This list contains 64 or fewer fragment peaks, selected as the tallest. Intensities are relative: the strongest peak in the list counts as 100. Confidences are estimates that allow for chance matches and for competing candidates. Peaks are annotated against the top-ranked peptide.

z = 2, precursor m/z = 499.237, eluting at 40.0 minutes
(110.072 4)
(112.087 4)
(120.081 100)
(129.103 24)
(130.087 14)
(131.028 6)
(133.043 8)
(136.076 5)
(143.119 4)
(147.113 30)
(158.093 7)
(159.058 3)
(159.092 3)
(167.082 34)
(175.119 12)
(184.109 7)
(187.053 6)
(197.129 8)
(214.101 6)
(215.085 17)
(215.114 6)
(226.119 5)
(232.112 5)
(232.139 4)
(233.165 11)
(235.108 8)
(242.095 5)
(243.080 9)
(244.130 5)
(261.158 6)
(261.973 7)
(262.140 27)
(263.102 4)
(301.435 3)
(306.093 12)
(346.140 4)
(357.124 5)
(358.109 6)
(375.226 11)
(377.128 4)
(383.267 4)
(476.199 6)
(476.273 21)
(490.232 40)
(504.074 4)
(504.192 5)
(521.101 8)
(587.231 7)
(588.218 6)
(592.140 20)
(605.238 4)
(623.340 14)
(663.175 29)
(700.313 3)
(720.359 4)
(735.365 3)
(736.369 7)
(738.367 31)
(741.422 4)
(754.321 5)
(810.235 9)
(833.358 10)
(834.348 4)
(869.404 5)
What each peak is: 120.081 is immonium F, 129.103 is y1-H2O, 130.087 is y1-NH3, 147.113 is y1, 232.112 is a2, 235.108 is int. DF-CO, 242.095 is b2-H2O, 243.080 is b2-NH3, 244.130 is y2-H2O, 262.140 is y2, 263.102 is int. DF, 357.124 is b3-H2O, 358.109 is b3-NH3, 375.226 is y3, 476.273 is y4, 490.232 is prec-H2O++, 504.192 is b4-H2O, 605.238 is b5-H2O, 623.340 is y5, 720.359 is y6-H2O, 738.367 is y6, 833.358 is b7-H2O, 869.404 is y7
ID: QMDFTLDK [confident]
PTMs: none
Elemental formula: C43H68N10O15S
Protein match: Sucrase-isomaltase, intestinal (si, A0AC58HWA7)
Residues: 1244-1251
Organism: Danio rerio
Neutral mass: 996.459 Da
Order not shown by the fragments: none

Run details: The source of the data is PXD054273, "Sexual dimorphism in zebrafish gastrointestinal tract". Sample from Danio rerio. Conditions of this sample: material: gastrointestinal tract. Digest: trypsin. Mass spectrometer Q Exactive HF, fragmentation HCD.